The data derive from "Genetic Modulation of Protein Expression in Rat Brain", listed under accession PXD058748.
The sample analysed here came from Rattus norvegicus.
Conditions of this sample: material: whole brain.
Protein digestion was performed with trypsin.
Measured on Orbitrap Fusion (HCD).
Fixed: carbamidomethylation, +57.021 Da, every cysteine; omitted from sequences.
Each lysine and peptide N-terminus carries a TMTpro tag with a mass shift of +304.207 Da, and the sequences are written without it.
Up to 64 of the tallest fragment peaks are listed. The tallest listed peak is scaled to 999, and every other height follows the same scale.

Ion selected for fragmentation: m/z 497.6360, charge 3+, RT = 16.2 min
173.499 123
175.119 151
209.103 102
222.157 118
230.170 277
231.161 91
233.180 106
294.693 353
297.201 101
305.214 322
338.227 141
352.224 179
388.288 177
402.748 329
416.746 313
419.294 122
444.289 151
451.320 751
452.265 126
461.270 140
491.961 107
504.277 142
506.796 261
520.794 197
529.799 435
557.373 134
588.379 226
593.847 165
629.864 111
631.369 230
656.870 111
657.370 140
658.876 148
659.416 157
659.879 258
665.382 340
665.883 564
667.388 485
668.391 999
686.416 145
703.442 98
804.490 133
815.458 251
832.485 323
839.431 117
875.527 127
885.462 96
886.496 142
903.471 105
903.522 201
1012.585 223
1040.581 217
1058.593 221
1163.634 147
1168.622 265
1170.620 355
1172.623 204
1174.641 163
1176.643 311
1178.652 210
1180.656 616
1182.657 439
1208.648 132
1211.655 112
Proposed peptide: RLEEAHK
Confidence: 99%
PTMs: only the fixed ones; Elemental formula: C53[13C]14H113N15[15N]4O18; Mass error: -0.0 ppm; Species: Rattus norvegicus; Observed mass: 1489.886 Da
Peak identities:
173.499 123 unassigned
175.119 151 unassigned
209.103 102 unassigned
222.157 118 unassigned
230.170 277 unassigned
231.161 91 b1^2
233.180 106 unassigned
294.693 353 y2^2
297.201 101 unassigned
305.214 322 tag ion
338.227 141 unassigned
352.224 179 b3^2
388.288 177 unassigned
402.748 329 unassigned
416.746 313 b4^2
419.294 122 unassigned
444.289 151 unassigned
451.320 751 y1
452.265 126 b5^2
461.270 140 unassigned
491.961 107 parent-NH3^3
504.277 142 unassigned
506.796 261 y6-H2O^2
520.794 197 b6^2
529.799 435 unassigned
557.373 134 b2-NH3
588.379 226 y2
593.847 165 unassigned
629.864 111 unassigned
631.369 230 unassigned
656.870 111 unassigned
657.370 140 unassigned
658.876 148 unassigned
659.416 157 y3
659.879 258 unassigned
665.382 340 unassigned
665.883 564 unassigned
667.388 485 unassigned
668.391 999 unassigned
686.416 145 b3-NH3
703.442 98 b3
804.490 133 a4
815.458 251 b4-NH3
832.485 323 b4
839.431 117 unassigned
875.527 127 a5
885.462 96 unassigned
886.496 142 b5-NH3
903.471 105 unassigned
903.522 201 b5
1012.585 223 a6
1040.581 217 b6
1058.593 221 unassigned
1163.634 147 unassigned
1168.622 265 unassigned
1170.620 355 unassigned
1172.623 204 unassigned
1174.641 163 unassigned
1176.643 311 unassigned
1178.652 210 unassigned
1180.656 616 unassigned
1182.657 439 unassigned
1208.648 132 unassigned
1211.655 112 unassigned